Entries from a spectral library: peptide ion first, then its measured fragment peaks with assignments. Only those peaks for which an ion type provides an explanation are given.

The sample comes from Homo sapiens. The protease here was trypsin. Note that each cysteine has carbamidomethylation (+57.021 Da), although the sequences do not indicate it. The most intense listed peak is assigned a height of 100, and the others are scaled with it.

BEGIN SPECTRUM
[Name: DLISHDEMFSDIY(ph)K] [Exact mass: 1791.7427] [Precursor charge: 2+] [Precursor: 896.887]
# ProductMz | Height | label
390.136 | 17 | y2+
469.170 | 13 | internal-SHDE
618.263 | 19 | y4+
673.770 | 22 | y10-H2O++
682.759 | 22 | y10++
717.275 | 12 | y11-H2O++
726.281 | 100 | y11++
774.318 | 12 | y12-NH3++
782.824 | 26 | y12++
839.368 | 16 | y13++
887.878 | 41 | p-H2O++
888.374 | 91 | p-NH3++
941.407 | 24 | b8+
1094.431 | 12 | y8-H2O+
1112.435 | 16 | y8+
1227.463 | 19 | y9+
END SPECTRUM
Probability correct: 85%